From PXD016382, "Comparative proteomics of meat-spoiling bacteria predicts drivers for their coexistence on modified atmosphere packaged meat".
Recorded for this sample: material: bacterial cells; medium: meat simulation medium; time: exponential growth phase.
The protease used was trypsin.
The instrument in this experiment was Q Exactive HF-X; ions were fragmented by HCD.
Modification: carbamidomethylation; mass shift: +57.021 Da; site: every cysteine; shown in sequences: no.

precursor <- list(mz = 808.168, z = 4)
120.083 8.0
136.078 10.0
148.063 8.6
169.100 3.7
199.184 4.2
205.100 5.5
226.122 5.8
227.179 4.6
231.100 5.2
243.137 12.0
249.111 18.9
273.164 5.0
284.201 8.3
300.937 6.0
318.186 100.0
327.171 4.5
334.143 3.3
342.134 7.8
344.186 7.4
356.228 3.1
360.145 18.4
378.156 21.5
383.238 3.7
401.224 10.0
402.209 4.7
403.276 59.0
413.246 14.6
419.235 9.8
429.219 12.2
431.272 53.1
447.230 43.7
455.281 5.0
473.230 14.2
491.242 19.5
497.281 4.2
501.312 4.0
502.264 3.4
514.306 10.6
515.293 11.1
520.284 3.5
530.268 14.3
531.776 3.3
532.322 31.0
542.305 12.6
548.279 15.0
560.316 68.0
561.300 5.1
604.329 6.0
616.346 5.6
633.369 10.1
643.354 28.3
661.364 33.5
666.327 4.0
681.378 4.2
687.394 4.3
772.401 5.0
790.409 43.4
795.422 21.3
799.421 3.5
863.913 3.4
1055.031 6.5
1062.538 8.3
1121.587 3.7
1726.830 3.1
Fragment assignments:
y4 501.312
y5 +W 687.394
y8 +PYD 1062.538
y8 2+ 531.776
y14 1726.830
y14 2+ 863.913
y18 2+ 1055.031
b4 455.281
b6 +PE 681.378
b7 +N 795.422
b10 +PQT 1121.587
b10 2+ 561.300
b9-NH3 2+ 502.264
immonium F 120.083
immonium Y 136.078
Proposed sequence: RVQAPENPQTPALTPADFYAPYDWPEKK
How sure: 90%
Mods: none | Intensity explained: 10% | Backbone bonds with an ion: 8 of 27 | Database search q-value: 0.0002 | Measured neutral mass: 3228.643 Da